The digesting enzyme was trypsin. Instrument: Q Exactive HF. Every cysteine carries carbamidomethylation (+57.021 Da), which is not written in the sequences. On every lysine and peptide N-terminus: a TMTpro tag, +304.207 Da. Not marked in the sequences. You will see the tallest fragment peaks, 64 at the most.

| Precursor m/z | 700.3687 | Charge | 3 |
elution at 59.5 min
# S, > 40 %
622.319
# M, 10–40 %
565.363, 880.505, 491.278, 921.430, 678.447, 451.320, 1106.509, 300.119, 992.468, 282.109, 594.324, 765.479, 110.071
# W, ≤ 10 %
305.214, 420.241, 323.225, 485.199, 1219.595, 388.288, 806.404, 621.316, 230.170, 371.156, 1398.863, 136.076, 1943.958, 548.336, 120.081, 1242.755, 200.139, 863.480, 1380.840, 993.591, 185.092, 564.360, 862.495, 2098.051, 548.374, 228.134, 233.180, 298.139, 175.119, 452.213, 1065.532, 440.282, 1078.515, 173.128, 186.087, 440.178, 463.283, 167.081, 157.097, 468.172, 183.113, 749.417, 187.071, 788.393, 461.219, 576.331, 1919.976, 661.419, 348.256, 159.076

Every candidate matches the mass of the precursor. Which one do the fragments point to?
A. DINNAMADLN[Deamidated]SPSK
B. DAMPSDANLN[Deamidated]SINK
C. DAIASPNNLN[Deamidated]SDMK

B fits best. Matched b and y fragment ions: 2 for A, 14 for B and 3 for C.

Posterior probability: 99%
Assignments:
mz,ion
451.320,y1
565.363,y2
678.447,y3
765.479,y4
880.505,y5
993.591,y6
420.241,b1
491.278,b2
622.319,b3
806.404,b5
921.430,b6
992.468,b7
1106.509,b8
1219.595,b9
548.336,y2-17
661.419,y3-17
862.495,y5-18
863.480,y5-17
788.393,b5-18
463.283,a2
594.324,a3
1078.515,a8
157.097,internal PS-28
159.076,internal DA-28
167.081,internal PS-18
185.092,internal PS
186.087,internal AN
187.071,internal DA
200.139,internal NL-28
228.134,internal NL
282.109,internal PSD-18
300.119,internal PSD
371.156,internal PSDA
485.199,internal PSDAN
305.214,tag ion